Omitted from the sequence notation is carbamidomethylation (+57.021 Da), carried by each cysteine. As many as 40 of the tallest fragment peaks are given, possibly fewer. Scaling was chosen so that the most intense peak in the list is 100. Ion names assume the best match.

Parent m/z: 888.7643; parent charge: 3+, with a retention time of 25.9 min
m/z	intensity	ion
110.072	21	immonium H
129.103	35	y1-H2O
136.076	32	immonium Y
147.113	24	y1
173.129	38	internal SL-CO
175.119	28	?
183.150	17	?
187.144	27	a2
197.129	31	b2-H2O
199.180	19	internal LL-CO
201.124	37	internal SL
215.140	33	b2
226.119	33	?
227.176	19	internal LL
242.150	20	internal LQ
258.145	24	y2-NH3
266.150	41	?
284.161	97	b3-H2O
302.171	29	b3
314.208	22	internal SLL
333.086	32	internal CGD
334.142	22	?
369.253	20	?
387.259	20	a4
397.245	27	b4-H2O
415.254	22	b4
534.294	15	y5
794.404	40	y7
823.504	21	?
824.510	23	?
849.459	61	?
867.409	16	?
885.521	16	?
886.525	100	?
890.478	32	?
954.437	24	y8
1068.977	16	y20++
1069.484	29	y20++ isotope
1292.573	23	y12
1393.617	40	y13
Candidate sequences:
1) LTSLLACGDLQVTGSGHCPYSTAQK (confidence 0.90)
Theoretical neutral mass: 2663.2683 Da
Error: +1.0 ppm
Intensity explained: 65%
Backbone bonds with an ion: 10 of 24
Protein: Dihydropyrimidinase-related protein 1 (CRMP1, Q14194)
Residues: 317-341
Protein's organism: Homo sapiens
Observed mass: 2663.271 Da

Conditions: The sample was obtained from Homo sapiens. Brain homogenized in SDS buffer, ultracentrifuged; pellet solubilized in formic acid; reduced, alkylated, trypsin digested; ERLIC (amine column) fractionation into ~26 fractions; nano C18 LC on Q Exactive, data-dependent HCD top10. Conditions of this sample: run type: fraction series; material: post-mortem brain tissue; clinical group: dementia; fraction: ERLIC fraction 04. Fragmentation technique: HCD.